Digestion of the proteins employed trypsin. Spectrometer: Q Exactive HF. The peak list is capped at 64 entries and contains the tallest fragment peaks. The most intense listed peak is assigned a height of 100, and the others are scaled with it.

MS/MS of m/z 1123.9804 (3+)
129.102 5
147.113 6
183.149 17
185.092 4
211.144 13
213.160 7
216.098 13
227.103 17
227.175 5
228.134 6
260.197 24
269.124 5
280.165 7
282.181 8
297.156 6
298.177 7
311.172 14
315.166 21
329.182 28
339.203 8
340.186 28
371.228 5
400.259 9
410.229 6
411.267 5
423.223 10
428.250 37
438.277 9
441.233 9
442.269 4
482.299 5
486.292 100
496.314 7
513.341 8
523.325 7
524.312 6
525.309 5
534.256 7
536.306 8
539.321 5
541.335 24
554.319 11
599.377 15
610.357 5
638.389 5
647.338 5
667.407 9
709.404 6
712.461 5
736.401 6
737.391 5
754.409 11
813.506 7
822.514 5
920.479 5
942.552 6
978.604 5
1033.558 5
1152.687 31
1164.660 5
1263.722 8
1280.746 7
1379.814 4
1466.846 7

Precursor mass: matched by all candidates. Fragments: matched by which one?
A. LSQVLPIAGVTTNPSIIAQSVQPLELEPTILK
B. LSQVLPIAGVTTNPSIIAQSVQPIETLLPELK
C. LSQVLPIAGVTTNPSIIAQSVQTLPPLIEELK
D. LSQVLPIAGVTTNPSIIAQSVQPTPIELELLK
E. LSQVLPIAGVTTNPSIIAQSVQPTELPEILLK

B, which is LSQVLPIAGVTTNPSIIAQSVQPIETLLPELK. b and y ions matched: 14 for A, 17 for B, 12 for C, 12 for D and 13 for E.

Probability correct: 0.99
Assigned peaks:
y(1): 147.113
y(2): 260.197
y(4): 486.292
y(5): 599.377
y(6): 712.461
y(7): 813.506
y(8): 942.552
y(10): 1152.687
y(11): 1280.746
y(12): 1379.814
y(13): 1466.846
b(3): 329.182
b(4): 428.250
b(5): 541.335
b(6): 638.389
b(8): 822.514
b(10): 978.604
y(1)-18: 129.102
y(3)-18: 371.228
y(11)-17: 1263.722
b(3)-18: 311.172
b(5)-18: 523.325
b(5)-17: 524.312
a(4): 400.259
a(5): 513.341
int LP-28: 183.149
int PS: 185.092
int LP: 211.144
int VL: 213.160
int SQ: 216.098
int PE: 227.103
int II: 227.175
int QV: 228.134
int PSI-18: 280.165
int PIA: 282.181
int SQV-18: 297.156
int PSI: 298.177
int SQV: 315.166
int QPI: 339.203
int PIE: 340.186
int PIET: 441.233
int PSIIA: 482.299
int PIAGVT: 539.321
int PIETL: 554.319
int PSIIAQ: 610.357
int PIETLL: 667.407